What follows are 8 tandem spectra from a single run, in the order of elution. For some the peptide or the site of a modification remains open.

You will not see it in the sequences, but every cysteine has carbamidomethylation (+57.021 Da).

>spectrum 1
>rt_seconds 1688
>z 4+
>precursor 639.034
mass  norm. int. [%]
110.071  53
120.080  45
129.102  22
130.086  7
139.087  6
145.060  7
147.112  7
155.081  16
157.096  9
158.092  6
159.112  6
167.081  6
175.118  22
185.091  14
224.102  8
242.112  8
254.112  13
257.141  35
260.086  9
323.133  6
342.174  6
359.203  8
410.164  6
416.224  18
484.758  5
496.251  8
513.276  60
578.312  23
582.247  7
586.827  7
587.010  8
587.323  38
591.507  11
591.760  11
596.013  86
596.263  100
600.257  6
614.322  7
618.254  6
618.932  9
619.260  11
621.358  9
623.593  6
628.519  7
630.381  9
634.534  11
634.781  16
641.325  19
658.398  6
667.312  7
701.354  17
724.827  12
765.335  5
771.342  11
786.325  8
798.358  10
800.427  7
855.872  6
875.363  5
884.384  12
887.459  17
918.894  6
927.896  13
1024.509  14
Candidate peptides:
  AT[Dehydrated]SPSSSVSGDFDDGHHSVSTPGPSR, weak, 60%
  ATS[Dehydrated]PSSSVSGDFDDGHHSVSTPGPSR, very weak, 15%
Peak annotations under the best match:
ion	m/z
H immonium	110.07
F immonium	120.08
int(SG)	145.06
b2+	155.08
int(SP-CO)	157.10
y1-NH3+	158.09
int(SP-H2O)	167.08
y1+	175.12
int(SP)	185.09
b3-H2O+	224.10
b3+	242.11
y5++	257.14
int(SGD)	260.09
y10+++	342.17
y3+	359.20
y4+	416.22
y5-NH3+	496.25
y5+	513.28
b7-H2O+	582.25
b7+	600.26
y6+	614.32
b19+++	618.25
y18+++	618.93
precursor-H2O++++	634.53
precursor-NH3++++	634.78
y13++	667.31
y7+	701.35
y14++	724.83
y23+++	771.34
y15++	798.36
y8+	800.43
y16++	855.87
y17++	884.38
y9+	887.46
y18-H2O++	918.89
y18++	927.90
y10+	1024.51

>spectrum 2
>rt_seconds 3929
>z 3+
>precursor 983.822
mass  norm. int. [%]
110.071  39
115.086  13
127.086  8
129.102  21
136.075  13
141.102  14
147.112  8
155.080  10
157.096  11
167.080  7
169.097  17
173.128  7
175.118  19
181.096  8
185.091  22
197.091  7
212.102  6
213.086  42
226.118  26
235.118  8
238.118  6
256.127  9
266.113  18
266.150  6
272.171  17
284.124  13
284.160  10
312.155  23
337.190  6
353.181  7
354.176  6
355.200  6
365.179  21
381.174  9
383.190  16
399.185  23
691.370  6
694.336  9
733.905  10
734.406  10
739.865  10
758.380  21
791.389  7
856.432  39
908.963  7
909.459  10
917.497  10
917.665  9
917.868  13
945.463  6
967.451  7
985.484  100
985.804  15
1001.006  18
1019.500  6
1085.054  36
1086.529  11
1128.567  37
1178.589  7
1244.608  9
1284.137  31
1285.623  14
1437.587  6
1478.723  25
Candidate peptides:
  VD[Dehydrated]SVPDVSPAPSPAGIPHGSQTIGNHFQR, very weak, 35%
Peak annotations:
ion	m/z
H immonium	110.07
a2+	169.10
y1+	175.12
b2+	197.09
int(PAG)	226.12
a3+	256.13
b3-H2O+	266.11
int(PAP)	266.15
b3+	284.12
int(SVP)	284.16
int(VPD)	312.16
int(SPAP)	353.18
b4-H2O+	365.18
int(D[Dehydrated]SVP)	381.17
b4+	383.19
int(SVPD)	399.19
b7+	694.34
y13++	739.87
y17++	908.96
y17++ isotope	909.46
y19++	1001.01
y21++	1085.05
y22++	1128.57
y11+	1244.61
y25++	1284.14
y13+	1478.72

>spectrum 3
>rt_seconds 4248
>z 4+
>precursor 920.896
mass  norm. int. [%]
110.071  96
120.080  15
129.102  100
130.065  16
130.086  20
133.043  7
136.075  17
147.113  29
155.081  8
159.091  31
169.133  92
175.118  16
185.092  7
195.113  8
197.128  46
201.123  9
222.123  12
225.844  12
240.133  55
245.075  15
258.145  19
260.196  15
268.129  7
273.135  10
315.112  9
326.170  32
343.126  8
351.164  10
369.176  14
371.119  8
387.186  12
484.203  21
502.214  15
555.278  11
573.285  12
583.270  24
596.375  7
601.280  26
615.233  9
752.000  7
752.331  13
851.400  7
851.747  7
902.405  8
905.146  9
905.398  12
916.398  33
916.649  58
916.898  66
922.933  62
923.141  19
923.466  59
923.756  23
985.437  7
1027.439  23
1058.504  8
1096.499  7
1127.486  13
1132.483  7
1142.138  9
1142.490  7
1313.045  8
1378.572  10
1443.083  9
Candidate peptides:
  EKEDVPVEMSN[Ammonia-loss]GEPGCHYFEQLHYNDM[Oxidation]WLK, very weak, 35%
Peak annotations:
ion	m/z
H immonium	110.07
F immonium	120.08
y1-H2O+	129.10
y1-NH3+	130.09
C(cam) immonium	133.04
Y immonium	136.08
y1+	147.11
int(PG)	155.08
W immonium	159.09
int(VP-CO)	169.13
b3-H2O++	185.09
int(VP)	197.13
b2-H2O+	240.13
int(ED)	245.08
b2+	258.15
y2+	260.20
int(PGC)	315.11
int(PVE)	326.17
b3-H2O+	369.18
int(SN[Ammonia-loss]GE)	371.12
b3+	387.19
b4-H2O+	484.20
b4+	502.21
a5+	573.29
b5-H2O+	583.27
b5+	601.28
int(PGCHY)	615.23
y17+++	752.00
y17+++ isotope	752.33
precursor-H2O++++	916.40
precursor-NH3++++	916.65
precursor-NH3++++ isotope	916.90
y7+	985.44
y25+++	1027.44
y8-CH4SO+	1058.50
y17++	1127.49

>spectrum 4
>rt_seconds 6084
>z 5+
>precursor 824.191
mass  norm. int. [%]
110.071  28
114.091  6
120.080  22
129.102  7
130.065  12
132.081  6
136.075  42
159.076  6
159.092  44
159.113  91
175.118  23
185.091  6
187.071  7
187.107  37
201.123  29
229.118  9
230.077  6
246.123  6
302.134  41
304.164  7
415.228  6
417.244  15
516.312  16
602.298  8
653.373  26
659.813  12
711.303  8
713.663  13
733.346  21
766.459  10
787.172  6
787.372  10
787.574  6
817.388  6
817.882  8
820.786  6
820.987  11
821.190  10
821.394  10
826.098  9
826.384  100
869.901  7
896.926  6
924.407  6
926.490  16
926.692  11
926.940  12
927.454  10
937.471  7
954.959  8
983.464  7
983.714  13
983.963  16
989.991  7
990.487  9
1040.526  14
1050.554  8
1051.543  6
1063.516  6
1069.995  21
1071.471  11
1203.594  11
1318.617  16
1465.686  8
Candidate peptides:
  SVDLGEDNVTEQTNHIIIPS[Dehydrated]YASWFDYNCIHVIER, moderate, 70%
  SVDLGEDNVTEQTNHIIIPSYAS[Dehydrated]WFDYNCIHVIER, very weak, 5%
Peak annotations under the best match:
ion	m/z
H immonium	110.07
F immonium	120.08
Y immonium	136.08
int(AS)	159.08
W immonium	159.09
a2+	159.11
y1+	175.12
int(GE)	187.07
b2+	187.11
int(VT)	201.12
int(DL)	229.12
int(DN)	230.08
b3+	302.13
y2+	304.16
y3+	417.24
y4+	516.31
y9++	602.30
y5+	653.37
y10++	659.81
y17+++	713.66
y11++	733.35
y6+	766.46
y12-H2O++	817.39
y12-NH3++	817.88
precursor-NH3^5	820.79
precursor-NH3^5 isotope	820.99
precursor-NH3^5 2nd isotope	821.19
precursor-NH3^5 3rd isotope	821.39
y12++	826.38
y13++	869.90
y7+	926.49
b18++	989.99
b18++ isotope	990.49
y8+	1040.53
y26+++	1063.52
y17++	1070.00
y9+	1203.59
y10+	1318.62
y11+	1465.69

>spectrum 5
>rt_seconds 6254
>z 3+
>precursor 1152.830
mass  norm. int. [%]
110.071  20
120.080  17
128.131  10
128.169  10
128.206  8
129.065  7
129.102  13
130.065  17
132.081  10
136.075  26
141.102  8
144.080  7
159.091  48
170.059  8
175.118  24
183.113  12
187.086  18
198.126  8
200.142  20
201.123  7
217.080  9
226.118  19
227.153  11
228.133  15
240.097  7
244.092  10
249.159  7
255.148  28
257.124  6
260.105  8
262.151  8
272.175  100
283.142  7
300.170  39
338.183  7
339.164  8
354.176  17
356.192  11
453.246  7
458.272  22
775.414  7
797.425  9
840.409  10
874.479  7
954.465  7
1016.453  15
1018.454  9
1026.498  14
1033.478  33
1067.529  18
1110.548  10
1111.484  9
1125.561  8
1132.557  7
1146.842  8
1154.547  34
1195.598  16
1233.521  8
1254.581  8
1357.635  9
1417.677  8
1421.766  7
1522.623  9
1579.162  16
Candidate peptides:
  WILDTDTFNEWMNEEDYEVNDD[Dehydrated]KNPVSR, very weak, 35%
Peak annotations:
ion	m/z
F immonium	120.08
Y immonium	136.08
W immonium	159.09
y1+	175.12
int(D[Dehydrated]K-CO)	198.13
int(DT)	217.08
int(D[Dehydrated]K)	226.12
int(NE)	244.09
y2+	262.15
a2+	272.18
b2+	300.17
y4+	458.27
y7+	797.43
y9+	1026.50
y18++	1111.48
y10+	1125.56
precursor-H2O+++	1146.84
y12+	1417.68
y25++	1522.62
y26++	1579.16

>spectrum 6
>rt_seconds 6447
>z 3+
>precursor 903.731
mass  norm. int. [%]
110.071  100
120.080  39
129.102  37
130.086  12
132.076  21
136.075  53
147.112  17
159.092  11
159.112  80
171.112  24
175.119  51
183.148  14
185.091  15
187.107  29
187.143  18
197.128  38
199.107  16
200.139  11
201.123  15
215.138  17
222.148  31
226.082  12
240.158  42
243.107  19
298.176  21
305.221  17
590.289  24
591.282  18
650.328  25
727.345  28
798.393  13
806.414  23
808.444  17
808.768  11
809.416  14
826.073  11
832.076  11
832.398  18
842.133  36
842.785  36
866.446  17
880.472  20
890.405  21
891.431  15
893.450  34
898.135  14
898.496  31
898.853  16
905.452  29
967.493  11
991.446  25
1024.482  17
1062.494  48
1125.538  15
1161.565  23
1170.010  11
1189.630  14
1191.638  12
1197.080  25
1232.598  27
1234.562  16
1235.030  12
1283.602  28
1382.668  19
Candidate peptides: unknown

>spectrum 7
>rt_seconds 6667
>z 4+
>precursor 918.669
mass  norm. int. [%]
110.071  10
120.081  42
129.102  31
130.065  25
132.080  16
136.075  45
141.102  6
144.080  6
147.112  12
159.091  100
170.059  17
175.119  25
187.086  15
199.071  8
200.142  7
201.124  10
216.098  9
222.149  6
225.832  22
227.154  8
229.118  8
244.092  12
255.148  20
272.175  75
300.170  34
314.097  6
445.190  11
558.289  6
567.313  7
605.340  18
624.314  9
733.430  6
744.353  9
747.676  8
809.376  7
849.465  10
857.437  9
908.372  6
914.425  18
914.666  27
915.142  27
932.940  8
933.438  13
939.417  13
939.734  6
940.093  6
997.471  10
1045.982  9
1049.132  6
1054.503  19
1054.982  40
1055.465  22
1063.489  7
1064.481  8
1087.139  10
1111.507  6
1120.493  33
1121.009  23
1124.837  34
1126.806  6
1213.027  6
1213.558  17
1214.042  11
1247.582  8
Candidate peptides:
  WILDTDIFNEWMNEED[Dehydrated]YEVDENRKPVSFR, very weak, 15%
  WILDTDIFNEWMNEE[Dehydrated]DYEVDENRKPVSFR, very weak, 5%
  WILDTDIFNEWMNEEDYE[Dehydrated]VDENRKPVSFR, very weak, 5%
  WILDTDIFNEWMNEEDYEVD[Dehydrated]ENRKPVSFR, very weak, 5%
Peak annotations under the best match:
ion	m/z
F immonium	120.08
Y immonium	136.08
W immonium	159.09
y1+	175.12
int(LD-CO)	201.12
int(NE-CO)	216.10
int(LD)	229.12
int(NE)	244.09
a2+	272.18
b2+	300.17
int(LDTD)	445.19
y5+	605.34
y6+	733.43
b6+	744.35
b7+	857.44
precursor-NH3++++	914.43
y15++	932.94
y15++ isotope	933.44
y16++	997.47
y17-NH3++	1045.98
b25+++	1055.47
y26+++	1087.14
y18-NH3++	1111.51
y27+++	1124.84
y19++	1213.03
b10+	1247.58

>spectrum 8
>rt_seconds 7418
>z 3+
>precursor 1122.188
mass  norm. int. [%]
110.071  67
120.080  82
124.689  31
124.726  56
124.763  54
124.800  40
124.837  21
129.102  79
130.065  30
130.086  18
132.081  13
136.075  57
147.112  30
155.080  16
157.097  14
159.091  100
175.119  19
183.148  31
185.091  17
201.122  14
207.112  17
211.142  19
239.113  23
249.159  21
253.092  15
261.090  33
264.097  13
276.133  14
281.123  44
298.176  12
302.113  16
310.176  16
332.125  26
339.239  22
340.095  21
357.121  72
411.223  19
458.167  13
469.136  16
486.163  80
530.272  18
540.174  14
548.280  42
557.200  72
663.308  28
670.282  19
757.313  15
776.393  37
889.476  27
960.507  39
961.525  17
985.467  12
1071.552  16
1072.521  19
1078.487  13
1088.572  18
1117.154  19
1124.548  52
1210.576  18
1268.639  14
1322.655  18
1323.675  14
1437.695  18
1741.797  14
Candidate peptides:
  ENMEAISPLKN[Ammonia-loss]GMVEDWDSFQAILDHTYK, moderate, 65%
Peak annotations:
ion	m/z
H immonium	110.07
F immonium	120.08
y1-H2O+	129.10
y1-NH3+	130.09
Y immonium	136.08
y1+	147.11
int(SP-CO)	157.10
W immonium	159.09
int(PL-CO)	183.15
int(SP)	185.09
int(IS)	201.12
int(PL)	211.14
int(HT)	239.11
int(DH)	253.09
int(ME)	261.09
int(FQ)	276.13
int(ISP)	298.18
int(DW)	302.11
y2+	310.18
int(MEA)	332.13
int(PLK)	339.24
b3-H2O+	357.12
y3+	411.22
b4-H2O+	486.16
y4-H2O+	530.27
y4+	548.28
b5-H2O+	557.20
y5+	663.31
b6-H2O+	670.28
b7-H2O+	757.31
y6+	776.39
y7+	889.48
y8+	960.51
b9+	985.47
y9-NH3+	1071.55
y9+	1088.57
b11+	1210.58
y12+	1437.70

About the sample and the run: Species of origin: Homo sapiens. Sample details: strain: Expi293F; material: purified recombinant PBAF complex bound to acetylated nucleosome; treatment: DSS cross-linking with ADP-BeF3. Enzyme used for proteolysis: trypsin. Fragmentation: HCD; instrument: Q Exactive.